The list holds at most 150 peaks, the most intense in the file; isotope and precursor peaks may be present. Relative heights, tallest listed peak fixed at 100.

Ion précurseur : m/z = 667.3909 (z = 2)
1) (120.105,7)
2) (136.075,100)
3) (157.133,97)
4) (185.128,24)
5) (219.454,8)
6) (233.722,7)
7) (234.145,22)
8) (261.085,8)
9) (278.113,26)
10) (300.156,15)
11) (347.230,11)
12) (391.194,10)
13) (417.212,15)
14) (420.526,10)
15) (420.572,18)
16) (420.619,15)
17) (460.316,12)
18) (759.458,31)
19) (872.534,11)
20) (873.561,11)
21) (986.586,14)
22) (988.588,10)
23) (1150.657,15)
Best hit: AIYNLADLLISK (high, 99%)
Mods: none
Cleavages seen: 7 of 11
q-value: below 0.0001
From protein: Delta-1-pyrroline-5-carboxylate synthase (LOC103511889, A0A3Q0J2Y8)
Residues: 496-507
Organism: Diaphorina citri
Precursor neutral mass: 1332.767 Da
Peak labels:
- y2, 234.145
- y3, 347.230
- y4, 460.316
- y7, 759.458
- y8, 872.534
- y9, 986.586
- b2, 185.128
- a2, 157.133
- int(YN), 278.113
- int(LAD), 300.156
- Imm-Y, 136.075

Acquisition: Species of origin: Diaphorina citri. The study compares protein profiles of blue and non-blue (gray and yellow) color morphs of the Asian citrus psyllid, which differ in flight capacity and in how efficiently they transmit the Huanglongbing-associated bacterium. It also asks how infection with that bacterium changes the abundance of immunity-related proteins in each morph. enzyme=trypsin. Instrument: Q Exactive.